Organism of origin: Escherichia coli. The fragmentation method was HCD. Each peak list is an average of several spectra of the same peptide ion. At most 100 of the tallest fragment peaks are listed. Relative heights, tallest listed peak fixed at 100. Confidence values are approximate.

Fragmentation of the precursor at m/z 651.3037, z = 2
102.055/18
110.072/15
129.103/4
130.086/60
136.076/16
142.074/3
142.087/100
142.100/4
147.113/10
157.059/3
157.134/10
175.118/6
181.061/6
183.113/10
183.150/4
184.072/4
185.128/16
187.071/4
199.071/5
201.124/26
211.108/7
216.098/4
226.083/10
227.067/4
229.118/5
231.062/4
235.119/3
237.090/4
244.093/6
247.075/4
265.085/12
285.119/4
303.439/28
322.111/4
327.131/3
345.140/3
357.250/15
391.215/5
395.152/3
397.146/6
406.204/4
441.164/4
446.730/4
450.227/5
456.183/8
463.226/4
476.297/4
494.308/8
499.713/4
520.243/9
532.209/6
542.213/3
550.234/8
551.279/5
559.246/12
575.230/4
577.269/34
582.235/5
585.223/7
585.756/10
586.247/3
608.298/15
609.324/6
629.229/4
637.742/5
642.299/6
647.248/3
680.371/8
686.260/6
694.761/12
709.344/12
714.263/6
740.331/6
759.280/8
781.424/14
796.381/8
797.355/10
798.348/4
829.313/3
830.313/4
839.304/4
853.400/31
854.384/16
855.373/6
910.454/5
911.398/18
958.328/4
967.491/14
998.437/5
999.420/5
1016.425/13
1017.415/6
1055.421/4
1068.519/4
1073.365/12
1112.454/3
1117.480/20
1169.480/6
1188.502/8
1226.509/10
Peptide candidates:
1) IATM[Dioxidation]GSTGTSSTR, probability 99%
Theoretical neutral mass: 1300.5929 Da | Bonds covered: 10 of 12 | Protein: Murein hydrolase activator NlpD (nlpD, P0ADA3) | Protein positions: 346-358 | Stretches of unproven order: S10-T12
Marked peaks:
853.400 y9
1117.480 y11
185.128 b2
608.298 y6
1016.425 y10
559.246 y11^2
709.344 y7
585.756 y12-18^2
157.134 a2
550.234 y11-18^2
796.381 y8
1188.502 y12
175.118 y1
1017.415 y10 M+1
642.299 p-18^2
998.437 y10-18
999.420 y10-17
450.227 y4
551.279 y5
499.713 y10-18^2
322.111 int(TM[Dioxidation]G)
586.247 y12-17^2